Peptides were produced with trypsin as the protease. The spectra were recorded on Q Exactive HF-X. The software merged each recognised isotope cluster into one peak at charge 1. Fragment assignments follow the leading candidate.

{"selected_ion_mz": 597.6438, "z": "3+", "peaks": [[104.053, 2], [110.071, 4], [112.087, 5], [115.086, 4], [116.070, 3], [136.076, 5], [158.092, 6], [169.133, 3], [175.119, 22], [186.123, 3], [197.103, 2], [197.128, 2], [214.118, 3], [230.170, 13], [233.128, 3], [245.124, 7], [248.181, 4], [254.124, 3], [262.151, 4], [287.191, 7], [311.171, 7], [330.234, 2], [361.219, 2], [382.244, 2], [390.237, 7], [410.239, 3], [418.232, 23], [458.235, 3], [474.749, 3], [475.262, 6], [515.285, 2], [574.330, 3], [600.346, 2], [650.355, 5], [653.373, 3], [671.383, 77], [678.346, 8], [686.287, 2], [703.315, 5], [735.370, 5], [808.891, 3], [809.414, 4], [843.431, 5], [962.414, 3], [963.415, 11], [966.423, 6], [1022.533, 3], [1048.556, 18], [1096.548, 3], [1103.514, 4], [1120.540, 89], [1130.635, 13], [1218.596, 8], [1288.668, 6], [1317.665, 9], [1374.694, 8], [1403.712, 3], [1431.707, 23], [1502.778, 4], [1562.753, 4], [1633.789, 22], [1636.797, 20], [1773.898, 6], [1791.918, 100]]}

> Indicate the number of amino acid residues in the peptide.
15 residues in total.

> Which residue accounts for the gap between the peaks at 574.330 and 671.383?
With a residue mass of 97.053, proline (P) matches the gap of 97.053.

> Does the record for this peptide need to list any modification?
Yes, the following: a TMT 6/10/11-plex tag on the N-terminus.

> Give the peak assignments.
175.119	y1+ +R
262.151	y2+ +S
361.219	y3+ +V
475.262	y4+ +N
574.330	y5+ +V
671.383	y6+ +P
843.431	y8+ +GD
287.191	b1+ +(tmt)-G
418.232	b2+ +M
515.285	b3+ +P
678.346	b4+ +Y
735.370	b5+ +G
474.749	b7++ +GR
1120.540	b9+ +GD
158.092	y1-NH3+
245.124	y2-NH3+
458.235	y4-NH3+
653.373	y6-H2O+
1096.548	y11-NH3+
1103.514	b9-NH3+
390.237	a2+
650.355	a4+
169.133	int. PV-CO
186.123	int. VN-CO
197.128	int. PV
214.118	int. VN
311.171	int. PVN
410.239	int. PVNV
104.053	imm M
112.087	imm R-NH3
136.076	imm Y
230.170	cleaved tag

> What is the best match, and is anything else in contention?
(tmt)-GMPYGGRGDPVNVSR (99%)